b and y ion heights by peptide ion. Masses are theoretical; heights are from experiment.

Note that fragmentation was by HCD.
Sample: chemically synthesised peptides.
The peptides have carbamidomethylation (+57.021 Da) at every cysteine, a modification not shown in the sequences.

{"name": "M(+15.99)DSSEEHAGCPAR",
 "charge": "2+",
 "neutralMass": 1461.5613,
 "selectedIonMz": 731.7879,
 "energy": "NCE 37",
 "peak_list": [[175.119, 27, "y1"], [263.070, 49, "b2"], [343.209, 38, "y3"], [350.102, 13, "b3"], [384.682, 26, "y7^2"], [449.203, 6, "y8^2"], [503.239, 15, "y4"], [513.725, 5, "y9^2"], [557.241, 8, "y10^2"], [560.261, 84, "y5"], [566.176, 5, "b5"], [600.757, 29, "y11^2"], [631.298, 100, "y6"], [658.270, 13, "y12^2"], [695.219, 5, "b6"], [768.357, 81, "y7"], [897.400, 42, "y8"], [1026.442, 25, "y9"], [1113.474, 26, "y10"], [1200.506, 21, "y11"], [1315.533, 7, "y12"]]}

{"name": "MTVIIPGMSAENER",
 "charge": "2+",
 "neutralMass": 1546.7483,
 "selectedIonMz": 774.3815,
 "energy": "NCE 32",
 "peak_list": [[175.119, 4, "y1"], [233.095, 6, "b2"], [332.164, 23, "b3"], [418.204, 2, "y3"], [445.248, 20, "b4"], [495.719, 8, "y9^2"], [552.261, 1, "y10^2"], [558.332, 1, "b5"], [705.316, 4, "y6"], [836.357, 2, "y7"], [893.378, 6, "y8"], [990.431, 100, "y9"], [1103.515, 14, "y10"], [1216.599, 6, "y11"], [1315.667, 1, "y12"]]}

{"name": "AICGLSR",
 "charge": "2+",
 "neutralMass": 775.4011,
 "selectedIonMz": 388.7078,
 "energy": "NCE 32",
 "peak_list": [[175.119, 11, "y1"], [185.128, 8, "b2"], [262.151, 9, "y2"], [296.647, 6, "y5^2"], [375.235, 6, "y3"], [432.257, 37, "y4"], [592.287, 100, "y5"], [705.371, 1, "y6"]]}

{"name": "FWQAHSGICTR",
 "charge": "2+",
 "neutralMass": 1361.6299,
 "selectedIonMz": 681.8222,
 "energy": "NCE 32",
 "peak_list": [[175.119, 15, "y1"], [276.167, 7, "y2"], [334.155, 66, "b2"], [415.701, 23, "y7^2"], [436.197, 15, "y3"], [451.219, 10, "y8^2"], [462.214, 31, "b3"], [515.248, 23, "y9^2"], [533.251, 14, "b4"], [606.303, 42, "y5"], [608.288, 30, "y10^2"], [693.335, 97, "y6"], [830.394, 95, "y7"], [901.431, 100, "y8"], [1029.489, 84, "y9"], [1188.526, 6, "b10"]]}

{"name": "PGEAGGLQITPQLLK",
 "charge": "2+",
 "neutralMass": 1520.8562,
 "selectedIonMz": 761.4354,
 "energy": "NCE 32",
 "peak_list": [[147.113, 21, "y1"], [155.081, 30, "b2"], [260.197, 25, "y2"], [284.124, 66, "b3"], [355.161, 39, "b4"], [373.281, 16, "y3"], [412.183, 6, "b5"], [469.204, 10, "b6"], [501.340, 4, "y4"], [582.288, 20, "b7"], [598.392, 100, "y5"], [699.440, 51, "y6"], [710.347, 32, "b8"], [812.524, 33, "y7"], [823.431, 24, "b9"], [924.479, 40, "b10"], [940.583, 33, "y8"], [1053.667, 13, "y9"], [1110.688, 21, "y10"], [1149.590, 20, "b12"], [1167.710, 47, "y11"], [1238.747, 27, "y12"], [1262.674, 11, "b13"], [1367.789, 7, "y13"], [1375.758, 4, "b14"], [1424.811, 14, "y14"]]}

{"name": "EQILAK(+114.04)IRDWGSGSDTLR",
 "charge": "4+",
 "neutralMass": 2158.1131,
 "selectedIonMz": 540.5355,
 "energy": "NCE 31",
 "peak_list": [[175.119, 22, "y1"], [195.129, 4, "y3^2"], [252.642, 4, "y4^2"], [258.108, 41, "b2"], [288.203, 24, "y2"], [296.158, 10, "y5^2"], [324.669, 5, "y6^2"], [368.185, 5, "y7^2"], [371.193, 14, "b3"], [389.251, 73, "y3"], [484.277, 7, "b4"], [504.278, 100, "y4"], [523.611, 3, "b13^3"], [555.314, 4, "b5"], [559.289, 7, "y14^3"], [591.310, 80, "y5"], [596.983, 4, "y15^3"], [625.300, 11, "y11^2"], [648.331, 71, "y6"], [681.842, 22, "y12^2"], [712.886, 4, "b11^2"], [735.363, 23, "y7"], [792.385, 7, "y8"], [802.911, 8, "y13^2"], [838.429, 25, "y14^2"], [894.971, 6, "y15^2"]]}

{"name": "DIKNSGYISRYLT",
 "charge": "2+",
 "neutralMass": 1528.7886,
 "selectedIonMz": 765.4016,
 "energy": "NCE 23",
 "peak_list": [[229.118, 5, "b2"], [233.150, 3, "y2"], [357.213, 9, "b3"], [396.213, 2, "y3"], [471.256, 12, "b4"], [552.314, 4, "y4"], [558.288, 8, "b5"], [567.799, 6, "b10^2"], [615.310, 3, "b6"], [639.346, 17, "y5"], [649.330, 22, "b11^2"], [651.346, 82, "y11^2"], [705.872, 100, "b12^2"], [707.888, 71, "y12^2"], [752.430, 12, "y6"], [778.373, 5, "b7"], [891.457, 5, "b8"], [915.493, 4, "y7"], [972.515, 13, "y8"], [978.489, 1, "b9"], [1059.547, 15, "y9"], [1134.590, 2, "b10"], [1173.590, 27, "y10"], [1301.685, 2, "y11"]]}

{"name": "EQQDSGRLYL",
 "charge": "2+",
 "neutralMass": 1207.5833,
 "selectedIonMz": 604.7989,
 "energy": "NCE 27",
 "peak_list": [[132.102, 38, "y1"], [258.108, 27, "b2"], [295.165, 33, "y2"], [386.167, 6, "b3"], [401.178, 4, "b7^2"], [408.249, 2, "y3"], [457.720, 6, "b8^2"], [476.248, 10, "y8^2"], [539.252, 4, "b9^2"], [540.278, 2, "y9^2"], [564.350, 6, "y4"], [621.372, 38, "y5"], [708.404, 58, "y6"], [801.349, 6, "b7"], [823.431, 88, "y7"], [914.433, 15, "b8"], [951.489, 100, "y8"], [1077.496, 6, "b9"]]}

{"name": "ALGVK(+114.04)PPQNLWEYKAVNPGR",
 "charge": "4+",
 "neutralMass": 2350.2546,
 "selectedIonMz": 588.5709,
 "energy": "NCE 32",
 "peak_list": [[175.119, 1, "y1"], [185.128, 11, "b2"], [242.150, 5, "b3"], [329.193, 4, "y3"], [341.218, 1, "b4"], [371.222, 2, "y7^2"], [443.236, 4, "y4"], [452.754, 4, "y8^2"], [517.275, 3, "y9^2"], [542.305, 5, "y5"], [557.958, 2, "y14^3"], [583.356, 4, "b5"], [590.309, 17, "y15^3"], [610.315, 14, "y10^2"], [613.342, 13, "y6"], [666.857, 4, "y11^2"], [671.022, 18, "y16^3"], [723.052, 1, "y18^3"], [723.878, 8, "y12^2"], [724.388, 4, "b12^2"], [741.437, 4, "y7"], [787.907, 2, "y13^2"], [836.434, 18, "y14^2"], [884.960, 100, "y15^2"], [904.500, 7, "y8"], [905.520, 3, "b8"], [1006.029, 2, "y16^2"], [1033.542, 5, "y9"], [1219.622, 3, "y10"], [1332.706, 1, "y11"]]}